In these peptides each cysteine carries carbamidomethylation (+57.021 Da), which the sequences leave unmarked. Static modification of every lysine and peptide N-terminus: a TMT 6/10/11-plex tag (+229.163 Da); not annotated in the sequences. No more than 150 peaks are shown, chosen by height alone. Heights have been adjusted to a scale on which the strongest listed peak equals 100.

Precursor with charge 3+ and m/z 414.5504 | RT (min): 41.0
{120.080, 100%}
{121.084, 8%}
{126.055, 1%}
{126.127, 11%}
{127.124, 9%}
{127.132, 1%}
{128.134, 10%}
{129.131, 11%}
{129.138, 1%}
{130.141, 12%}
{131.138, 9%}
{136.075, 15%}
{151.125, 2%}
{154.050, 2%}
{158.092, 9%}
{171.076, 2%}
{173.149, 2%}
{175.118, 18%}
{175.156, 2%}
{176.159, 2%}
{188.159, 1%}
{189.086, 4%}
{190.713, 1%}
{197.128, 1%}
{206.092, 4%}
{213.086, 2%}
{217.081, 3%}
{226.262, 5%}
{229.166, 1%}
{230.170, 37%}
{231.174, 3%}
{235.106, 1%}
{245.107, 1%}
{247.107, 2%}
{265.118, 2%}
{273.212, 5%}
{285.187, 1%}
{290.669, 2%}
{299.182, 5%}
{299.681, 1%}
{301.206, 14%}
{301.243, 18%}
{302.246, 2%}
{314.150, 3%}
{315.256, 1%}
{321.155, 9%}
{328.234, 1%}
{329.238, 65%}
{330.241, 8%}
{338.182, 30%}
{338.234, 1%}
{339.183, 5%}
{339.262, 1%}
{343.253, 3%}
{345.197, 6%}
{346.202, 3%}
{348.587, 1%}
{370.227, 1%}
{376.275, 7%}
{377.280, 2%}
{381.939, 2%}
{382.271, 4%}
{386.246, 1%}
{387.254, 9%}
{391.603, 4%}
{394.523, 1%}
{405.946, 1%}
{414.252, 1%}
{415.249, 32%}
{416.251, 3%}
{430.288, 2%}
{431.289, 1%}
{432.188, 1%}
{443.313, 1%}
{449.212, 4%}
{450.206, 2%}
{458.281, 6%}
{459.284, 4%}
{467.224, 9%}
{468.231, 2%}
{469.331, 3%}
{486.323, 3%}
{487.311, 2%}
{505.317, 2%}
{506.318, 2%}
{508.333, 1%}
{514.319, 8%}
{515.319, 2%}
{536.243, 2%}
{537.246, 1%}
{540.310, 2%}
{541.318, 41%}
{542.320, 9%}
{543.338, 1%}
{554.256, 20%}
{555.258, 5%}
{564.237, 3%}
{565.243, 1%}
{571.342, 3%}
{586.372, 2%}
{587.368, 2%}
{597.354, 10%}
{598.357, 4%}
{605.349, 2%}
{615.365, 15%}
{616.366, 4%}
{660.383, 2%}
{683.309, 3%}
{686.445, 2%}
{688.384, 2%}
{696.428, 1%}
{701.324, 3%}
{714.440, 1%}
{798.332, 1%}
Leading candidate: VPDFSEYR, 99%
Modifications: only the fixed ones
Chemical formula: C54[13C]4H85N12[15N]O17
Calculated monoisotopic mass: 1240.6291 Da
Precursor mass error: +0.2 ppm
Backbone bonds with an ion: 6 of 7
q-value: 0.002
Precursor neutral mass: 1240.629 Da
Identified fragments:
120.080: Imm-F
121.084: Imm-F isotope
126.127: tag reporter
127.124: tag reporter
127.132: tag reporter
128.134: tag reporter
129.131: tag reporter
129.138: tag reporter
130.141: tag reporter
131.138: tag reporter
136.075: Imm-Y
158.092: y1-NH3
175.118: y1
189.086: int SE-CO
213.086: int PD
217.081: int SE
230.170: whole tag
231.174: whole tag isotope
235.106: int FS
301.243: a1
302.246: a1 isotope
321.155: y2-NH3
329.238: b1
330.241: b1 isotope
338.182: y2
339.183: y2 isotope
449.212: y3-H2O
467.224: y3
468.231: y3 isotope
536.243: y4-H2O
537.246: y4-H2O isotope
541.318: b3
542.320: b3 isotope
554.256: y4
555.258: y4 isotope
683.309: y5-H2O
688.384: b4
701.324: y5
798.332: y6-H2O

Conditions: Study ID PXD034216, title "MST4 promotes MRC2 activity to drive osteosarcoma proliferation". Taxon: Homo sapiens. The sample: strain: SaOS-2; material: osteosarcoma cells; tmt mix: MST4 overexpression and empty vector control, three replicates each. Proteins were digested with trypsin. These are HCD spectra acquired on Orbitrap Fusion.